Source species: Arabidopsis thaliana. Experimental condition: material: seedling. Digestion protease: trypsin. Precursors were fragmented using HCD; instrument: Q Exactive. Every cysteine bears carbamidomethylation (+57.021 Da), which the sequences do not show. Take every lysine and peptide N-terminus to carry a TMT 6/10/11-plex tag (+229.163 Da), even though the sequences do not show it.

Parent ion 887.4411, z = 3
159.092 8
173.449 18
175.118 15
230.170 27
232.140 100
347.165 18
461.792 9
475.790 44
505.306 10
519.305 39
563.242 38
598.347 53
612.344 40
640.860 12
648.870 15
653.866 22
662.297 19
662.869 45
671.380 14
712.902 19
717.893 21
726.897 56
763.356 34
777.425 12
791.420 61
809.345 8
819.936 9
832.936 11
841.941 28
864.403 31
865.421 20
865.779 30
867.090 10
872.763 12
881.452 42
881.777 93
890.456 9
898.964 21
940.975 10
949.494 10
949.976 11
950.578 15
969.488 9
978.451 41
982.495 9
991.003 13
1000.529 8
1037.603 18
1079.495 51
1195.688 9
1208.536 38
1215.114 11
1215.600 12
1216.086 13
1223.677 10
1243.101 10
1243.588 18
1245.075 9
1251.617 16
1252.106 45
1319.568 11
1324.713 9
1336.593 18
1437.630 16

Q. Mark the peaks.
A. 159.092 -> immonium W; 175.118 -> y1; 230.170 -> cleaved tag; 232.140 -> y2; 347.165 -> y3; 475.790 -> b4^2; 519.305 -> b5^2; 563.242 -> y5; 612.344 -> b6^2; 653.866 -> b7-H2O^2; 662.869 -> b7^2; 717.893 -> b8-H2O^2; 726.897 -> b8^2; 763.356 -> y7; 791.420 -> b9^2; 832.936 -> b10-H2O^2; 841.941 -> b10^2; 864.403 -> y8; 881.777 -> precursor-NH3^3; 890.456 -> b11-NH3^2; 898.964 -> b11^2; 940.975 -> b12-NH3^2; 949.494 -> b12^2; 950.578 -> b4; 978.451 -> y9; 991.003 -> b13-H2O^2; 1037.603 -> b5; 1079.495 -> y10; 1195.688 -> a6; 1208.536 -> y11; 1223.677 -> b6; 1319.568 -> y12-NH3; 1324.713 -> b7; 1336.593 -> y12; 1437.630 -> y13

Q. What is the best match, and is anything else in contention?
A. SKFESWTQETNTTVSEDGR
ID confidence: 99%
Alternative assignments: n/a

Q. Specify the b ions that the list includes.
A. b4, b5, b6, b7, b8, b9, b10, b11 and b12.

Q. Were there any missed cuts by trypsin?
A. 1 (after K2).